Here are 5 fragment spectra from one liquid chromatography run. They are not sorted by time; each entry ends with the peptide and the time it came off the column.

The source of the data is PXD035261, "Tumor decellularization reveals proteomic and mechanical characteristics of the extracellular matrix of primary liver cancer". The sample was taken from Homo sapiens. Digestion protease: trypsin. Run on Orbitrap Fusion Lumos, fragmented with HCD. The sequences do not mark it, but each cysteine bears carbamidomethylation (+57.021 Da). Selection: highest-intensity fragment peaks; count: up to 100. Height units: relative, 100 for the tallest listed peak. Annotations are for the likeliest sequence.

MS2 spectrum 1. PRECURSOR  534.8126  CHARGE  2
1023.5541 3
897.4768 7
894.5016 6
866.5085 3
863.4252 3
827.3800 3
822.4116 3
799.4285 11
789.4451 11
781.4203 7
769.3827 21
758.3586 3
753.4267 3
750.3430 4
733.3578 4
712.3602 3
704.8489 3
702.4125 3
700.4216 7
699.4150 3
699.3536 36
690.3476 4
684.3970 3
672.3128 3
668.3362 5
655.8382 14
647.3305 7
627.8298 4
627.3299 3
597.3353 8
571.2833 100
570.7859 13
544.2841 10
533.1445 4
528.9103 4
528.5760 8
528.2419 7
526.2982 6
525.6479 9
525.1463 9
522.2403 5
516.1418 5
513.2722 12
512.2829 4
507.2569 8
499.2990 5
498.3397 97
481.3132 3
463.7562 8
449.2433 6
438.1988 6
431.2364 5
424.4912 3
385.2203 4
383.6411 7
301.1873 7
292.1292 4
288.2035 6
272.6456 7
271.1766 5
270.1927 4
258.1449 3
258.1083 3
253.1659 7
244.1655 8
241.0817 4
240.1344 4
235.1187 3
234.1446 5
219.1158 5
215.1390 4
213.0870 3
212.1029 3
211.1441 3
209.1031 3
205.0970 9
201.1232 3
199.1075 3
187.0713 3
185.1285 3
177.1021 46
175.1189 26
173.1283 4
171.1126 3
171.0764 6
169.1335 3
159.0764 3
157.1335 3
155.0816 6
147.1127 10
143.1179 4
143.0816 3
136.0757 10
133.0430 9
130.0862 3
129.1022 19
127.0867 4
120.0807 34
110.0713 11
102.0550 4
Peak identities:
175.1189,y1 +R
288.2035,y2 +L
498.3397,y4 +PI
684.3970,y6 +AD
799.4285,y7 +D
270.1927,b2 +LR
385.2203,b3 +D
571.2833,b5 +AD
668.3362,b6 +P
781.4203,b7 +I
894.5016,b8 +L
271.1766,y2-NH3
481.3132,y4-NH3
253.1659,b2-NH3
753.4267,a7
866.5085,a8
526.2982,precursor-NH3(2+)
Candidate: LRDADPILR
Assignment confidence: confident
Alternative assignments: none found
RT (min): 29.1

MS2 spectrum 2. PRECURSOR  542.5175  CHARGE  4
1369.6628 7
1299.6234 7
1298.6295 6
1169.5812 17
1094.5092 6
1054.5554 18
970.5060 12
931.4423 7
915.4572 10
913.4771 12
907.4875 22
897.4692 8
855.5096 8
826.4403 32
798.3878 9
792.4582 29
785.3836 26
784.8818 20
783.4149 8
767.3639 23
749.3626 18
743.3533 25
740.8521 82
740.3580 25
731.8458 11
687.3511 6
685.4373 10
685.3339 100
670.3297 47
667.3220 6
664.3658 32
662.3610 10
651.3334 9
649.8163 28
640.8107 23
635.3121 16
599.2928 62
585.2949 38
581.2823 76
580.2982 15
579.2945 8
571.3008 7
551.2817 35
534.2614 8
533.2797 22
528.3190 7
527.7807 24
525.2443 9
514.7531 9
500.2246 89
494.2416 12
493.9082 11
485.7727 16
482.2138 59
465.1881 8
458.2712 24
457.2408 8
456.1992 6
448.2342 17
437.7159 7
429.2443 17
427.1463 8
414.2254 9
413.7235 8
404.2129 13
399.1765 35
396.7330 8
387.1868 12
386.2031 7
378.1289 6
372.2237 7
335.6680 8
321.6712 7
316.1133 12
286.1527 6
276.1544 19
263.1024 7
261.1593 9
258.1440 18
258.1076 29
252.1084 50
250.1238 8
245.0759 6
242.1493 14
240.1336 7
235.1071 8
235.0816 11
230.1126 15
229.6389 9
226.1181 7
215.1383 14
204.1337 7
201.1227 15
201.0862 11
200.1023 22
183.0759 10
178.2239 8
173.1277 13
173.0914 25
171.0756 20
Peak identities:
276.1544,y2 +EK
404.2129,y3 +Q
551.2817,y4 +F
664.3658,y5 +L
792.4582,y6 +K
396.7330,y6(2+)
907.4875,y7 +D
1054.5554,y8 +F
527.7807,y8(2+)
1169.5812,y9 +D
585.2949,y9(2+)
1298.6295,y10 +E
649.8163,y10(2+)
1369.6628,y11 +A
685.3339,y11(2+)
749.3626,y12(2+) +Q
784.8818,y13(2+) +A
252.1084,b2 +NH
399.1765,b3 +F
500.2246,b4 +T
599.2928,b5 +V
670.3297,b6 +A
335.6680,b6(2+)
798.3878,b7 +Q
258.1440,y2-H2O
386.2031,y3-H2O
387.1868,y3-NH3
640.8107,y10-H2O(2+)
740.3580,y12-H2O(2+)
740.8521,y12-NH3(2+)
235.0816,b2-NH3
482.2138,b4-H2O
581.2823,b5-H2O
571.3008,a5
173.0914,internal-AE-CO
173.1277,internal-TV-CO
183.0759,internal-AE-H2O
200.1023,internal-AQ
201.0862,internal-AE
201.1227,internal-TV
230.1126,internal-QE-CO
235.1071,internal-DF-CO
245.0759,internal-ED
258.1076,internal-QE
261.1593,internal-LF
263.1024,internal-DF
316.1133,internal-AED
378.1289,internal-DFD
785.3836,y13(2+) iso1
1299.6234,y10 iso1
Candidate: NHFTVAQAEDFDKLFQEK
Assignment confidence: confident
Alternative assignments: none found
RT (min): 45.6

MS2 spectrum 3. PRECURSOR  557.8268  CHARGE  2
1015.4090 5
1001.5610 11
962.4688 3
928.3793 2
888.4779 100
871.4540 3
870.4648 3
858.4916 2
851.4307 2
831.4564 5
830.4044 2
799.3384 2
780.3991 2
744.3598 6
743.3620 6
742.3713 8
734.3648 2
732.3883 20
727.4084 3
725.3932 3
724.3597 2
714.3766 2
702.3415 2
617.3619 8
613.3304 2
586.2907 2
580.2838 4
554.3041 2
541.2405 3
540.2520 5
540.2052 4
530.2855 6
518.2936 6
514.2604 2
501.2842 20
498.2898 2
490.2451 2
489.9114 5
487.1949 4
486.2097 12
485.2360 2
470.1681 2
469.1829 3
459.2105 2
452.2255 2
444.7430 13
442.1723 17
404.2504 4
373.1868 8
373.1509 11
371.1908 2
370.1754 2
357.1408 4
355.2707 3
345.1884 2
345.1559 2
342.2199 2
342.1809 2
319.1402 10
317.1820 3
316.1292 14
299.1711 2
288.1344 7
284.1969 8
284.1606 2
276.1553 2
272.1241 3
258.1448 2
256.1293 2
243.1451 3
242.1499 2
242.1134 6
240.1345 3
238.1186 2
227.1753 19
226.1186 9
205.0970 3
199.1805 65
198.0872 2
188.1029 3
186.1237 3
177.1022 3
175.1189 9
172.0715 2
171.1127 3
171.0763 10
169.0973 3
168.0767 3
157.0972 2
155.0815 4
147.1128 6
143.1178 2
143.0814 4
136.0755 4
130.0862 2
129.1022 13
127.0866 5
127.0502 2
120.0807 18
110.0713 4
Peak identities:
147.1128,y1 +K
276.1553,y2 +E
404.2504,y3 +K
518.2936,y4 +N
617.3619,y5 +V
732.3883,y6 +D
831.4564,y7 +V
888.4779,y8 +G
444.7430,y8(2+)
1001.5610,y9 +I
501.2842,y9(2+)
227.1753,b2 +II
284.1969,b3 +G
498.2898,b5 +VD
129.1022,y1-H2O
130.0862,y1-NH3
258.1448,y2-H2O
714.3766,y6-H2O
870.4648,y8-H2O
871.4540,y8-NH3
199.1805,a2
143.1178,internal-IG-CO
157.0972,internal-GV
171.1127,internal-IG
243.1451,internal-NK
272.1241,internal-GVD
371.1908,internal-GVDV
Candidate: IIGVDVNKEK
Assignment confidence: confident
Alternative assignments: none found
RT (min): 27.0

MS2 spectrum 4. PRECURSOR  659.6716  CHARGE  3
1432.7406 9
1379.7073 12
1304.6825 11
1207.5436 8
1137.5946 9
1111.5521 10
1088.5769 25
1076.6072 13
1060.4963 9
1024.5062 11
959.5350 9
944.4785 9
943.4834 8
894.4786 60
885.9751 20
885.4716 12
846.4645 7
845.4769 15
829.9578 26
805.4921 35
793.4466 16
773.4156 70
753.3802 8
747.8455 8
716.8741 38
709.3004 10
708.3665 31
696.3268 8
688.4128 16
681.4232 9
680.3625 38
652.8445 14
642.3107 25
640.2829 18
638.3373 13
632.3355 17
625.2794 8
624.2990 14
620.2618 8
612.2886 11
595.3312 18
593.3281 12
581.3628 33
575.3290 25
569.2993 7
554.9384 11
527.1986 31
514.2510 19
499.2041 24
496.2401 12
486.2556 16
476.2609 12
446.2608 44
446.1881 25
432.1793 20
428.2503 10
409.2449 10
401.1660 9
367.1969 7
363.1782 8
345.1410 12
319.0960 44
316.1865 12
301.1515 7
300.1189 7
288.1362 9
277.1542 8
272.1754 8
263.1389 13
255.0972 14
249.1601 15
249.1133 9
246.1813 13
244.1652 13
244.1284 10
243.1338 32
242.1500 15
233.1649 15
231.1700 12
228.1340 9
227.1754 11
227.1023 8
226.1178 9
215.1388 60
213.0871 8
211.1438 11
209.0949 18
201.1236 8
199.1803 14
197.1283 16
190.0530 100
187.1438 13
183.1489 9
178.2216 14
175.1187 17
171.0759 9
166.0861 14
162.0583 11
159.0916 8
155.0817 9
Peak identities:
246.1813,y2 +VK
409.2449,y3 +Y
845.4769,y7
595.3312,y10(2+) +TSR
1304.6825,y11 +D
652.8445,y11(2+)
1432.7406,y12 +Q
716.8741,y12(2+)
773.4156,y13(2+) +I
829.9578,y14(2+) +L
894.4786,y15(2+) +E
190.0530,b1 +[Acetyl]-M[Oxidation]
319.0960,b2 +E
432.1793,b3 +L
708.3665,y12-NH3(2+)
885.4716,y15-H2O(2+)
255.0972,b2-CH4SO
162.0583,a1
638.3373,precursor-CH4SO(3+)
345.1410,internal-QDT
885.9751,y15-H2O(2+) iso1
Candidate: [Acetyl]-M[Oxidation]ELIQDTSRPPLEYVK
Assignment confidence: confident
Alternative assignments: none found
RT (min): 47.2

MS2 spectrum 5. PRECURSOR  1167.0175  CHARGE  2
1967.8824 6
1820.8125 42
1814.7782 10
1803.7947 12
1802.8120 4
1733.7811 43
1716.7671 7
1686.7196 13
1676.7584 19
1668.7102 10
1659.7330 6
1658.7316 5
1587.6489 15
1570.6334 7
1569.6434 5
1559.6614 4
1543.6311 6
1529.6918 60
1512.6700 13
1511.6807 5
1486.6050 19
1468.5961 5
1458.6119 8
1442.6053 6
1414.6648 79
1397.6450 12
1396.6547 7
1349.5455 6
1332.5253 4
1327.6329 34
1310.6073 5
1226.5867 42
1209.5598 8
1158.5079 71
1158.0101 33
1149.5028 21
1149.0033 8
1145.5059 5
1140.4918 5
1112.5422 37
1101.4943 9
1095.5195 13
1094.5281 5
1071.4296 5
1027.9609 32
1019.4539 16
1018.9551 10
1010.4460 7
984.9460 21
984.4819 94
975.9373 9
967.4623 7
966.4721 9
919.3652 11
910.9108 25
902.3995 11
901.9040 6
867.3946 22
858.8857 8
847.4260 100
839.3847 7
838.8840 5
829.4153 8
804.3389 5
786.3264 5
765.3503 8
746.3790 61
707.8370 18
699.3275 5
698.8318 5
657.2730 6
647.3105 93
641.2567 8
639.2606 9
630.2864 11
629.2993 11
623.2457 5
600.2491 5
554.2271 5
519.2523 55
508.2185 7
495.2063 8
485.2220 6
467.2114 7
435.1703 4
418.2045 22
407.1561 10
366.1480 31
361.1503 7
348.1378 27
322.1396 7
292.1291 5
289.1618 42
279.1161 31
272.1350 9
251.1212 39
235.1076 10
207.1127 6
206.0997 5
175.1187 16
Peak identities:
175.1187,y1 +R
289.1618,y2 +N
418.2045,y3 +E
519.2523,y4 +T
647.3105,y5 +Q
746.3790,y6 +V
847.4260,y7 +T
984.4819,y8 +H
1112.5422,y9 +Q
1226.5867,y10 +N
1327.6329,y11 +T
1414.6648,y12 +S
707.8370,y12(2+)
1529.6918,y13 +D
765.3503,y13(2+)
1676.7584,y14 +F
838.8840,y14(2+)
1733.7811,y15 +G
867.3946,y15(2+)
1820.8125,y16 +S
910.9108,y16(2+)
1967.8824,y17 +F
1027.9609,y18(2+) +S
1101.4943,y19(2+) +F
279.1161,b2 +MF
366.1480,b3 +S
600.2491,b5 +FS
657.2730,b6 +G
804.3389,b7 +F
919.3652,b8 +D
1349.5455,b12
1486.6050,b13 +H
1587.6489,b14 +T
1686.7196,b15 +V
1814.7782,b16 +Q
272.1350,y2-NH3
629.2993,y5-H2O
630.2864,y5-NH3
829.4153,y7-H2O
966.4721,y8-H2O
967.4623,y8-NH3
1094.5281,y9-H2O
1095.5195,y9-NH3
1209.5598,y10-NH3
1310.6073,y11-NH3
1396.6547,y12-H2O
1397.6450,y12-NH3
698.8318,y12-H2O(2+)
699.3275,y12-NH3(2+)
1511.6807,y13-H2O
1512.6700,y13-NH3
1659.7330,y14-NH3
1716.7671,y15-NH3
858.8857,y15-NH3(2+)
1802.8120,y16-H2O
1803.7947,y16-NH3
901.9040,y16-H2O(2+)
902.3995,y16-NH3(2+)
975.9373,y17-NH3(2+)
1018.9551,y18-H2O(2+)
1019.4539,y18-NH3(2+)
348.1378,b3-H2O
495.2063,b4-H2O
639.2606,b6-H2O
786.3264,b7-H2O
1332.5253,b12-NH3
1468.5961,b13-H2O
1569.6434,b14-H2O
1570.6334,b14-NH3
1668.7102,b15-H2O
251.1212,a2
1458.6119,a13
1559.6614,a14
1658.7316,a15
1158.0101,precursor-H2O(2+)
1158.5079,precursor-NH3(2+)
207.1127,internal-FS-CO
235.1076,internal-FS
292.1291,internal-FSG
322.1396,internal-SFS
407.1561,internal-SGFD
839.3847,y14(2+) iso1
Candidate: MFSFSGFDSTNQHTVQTENR
Assignment confidence: confident
Alternative assignments: none found
RT (min): 42.4